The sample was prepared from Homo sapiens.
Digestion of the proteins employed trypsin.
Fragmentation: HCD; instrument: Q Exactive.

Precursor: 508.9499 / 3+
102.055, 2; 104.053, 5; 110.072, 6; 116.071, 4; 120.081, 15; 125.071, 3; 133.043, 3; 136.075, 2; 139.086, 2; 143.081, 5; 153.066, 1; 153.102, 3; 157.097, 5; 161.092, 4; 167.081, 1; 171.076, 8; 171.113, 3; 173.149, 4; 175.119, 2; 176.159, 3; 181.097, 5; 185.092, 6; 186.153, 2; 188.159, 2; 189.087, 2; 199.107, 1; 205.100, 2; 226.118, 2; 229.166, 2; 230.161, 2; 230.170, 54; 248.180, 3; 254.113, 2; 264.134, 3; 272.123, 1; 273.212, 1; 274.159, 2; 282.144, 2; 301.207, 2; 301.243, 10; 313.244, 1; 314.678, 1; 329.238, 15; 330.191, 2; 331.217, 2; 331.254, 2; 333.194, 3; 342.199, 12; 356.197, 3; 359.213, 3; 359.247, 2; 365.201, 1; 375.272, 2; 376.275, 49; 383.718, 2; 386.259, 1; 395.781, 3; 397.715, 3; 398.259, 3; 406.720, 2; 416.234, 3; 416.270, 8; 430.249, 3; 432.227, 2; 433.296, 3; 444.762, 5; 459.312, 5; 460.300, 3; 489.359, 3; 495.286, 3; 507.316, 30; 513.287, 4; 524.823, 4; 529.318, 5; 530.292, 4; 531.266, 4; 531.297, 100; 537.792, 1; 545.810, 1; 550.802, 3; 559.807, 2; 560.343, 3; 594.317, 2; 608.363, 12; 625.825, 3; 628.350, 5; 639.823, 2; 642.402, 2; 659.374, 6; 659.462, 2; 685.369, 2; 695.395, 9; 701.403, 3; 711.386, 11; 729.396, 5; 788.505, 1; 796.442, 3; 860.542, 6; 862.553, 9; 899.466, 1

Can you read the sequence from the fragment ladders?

Given a precursor m/z of 508.9499 and a charge of 3+, the neutral mass equals 1523.828 Da.

From a start of water plus a proton (19.018), the y ions read from the C-terminal end:
y1 376.275: +357.257 = K(+229.16)
y2 507.316: +131.041 = M
y3 608.363: +101.047 = T
y4 695.395: +87.032 = S
y5 796.442: +101.047 = T
The gap from the last y ion to the whole peptide (MH+) is 728.39, which corresponds to a gap that this step does not resolve

The b ladder begins at 1.007 (a proton) and is read from the N-terminus:
b1 329.238: +328.231 = V with the terminal +229.16
b2 416.270: +87.032 = S
b3 531.297: +115.027 = D
b4 628.350: +97.053 = P
b5 729.396: +101.046 = T

The peptide assignment is [TMT6plex]-VSDPTTSTMK[TMT6plex], for which the calculated mass is 1523.827 Da.

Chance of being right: 0.99
Fragment assignments: 104.053: imm(M), 161.092: int(TS-CO), 171.076: int(TS-H2O), 171.113: int(PT-CO), 181.097: int(PT-H2O), 189.087: int(TS), 199.107: int(PT), 230.170: whole tag, 301.243: a1, 329.238: b1, 359.247: y1-NH3, 376.275: y1, 398.259: b2-H2O, 416.270: b2, 507.316: y2, 513.287: b3-H2O, 531.297: b3, 608.363: y3, 628.350: b4, 695.395: y4, 701.403: a5, 711.386: b5-H2O, 729.396: b5, 796.442: y5, 899.466: b7-H2O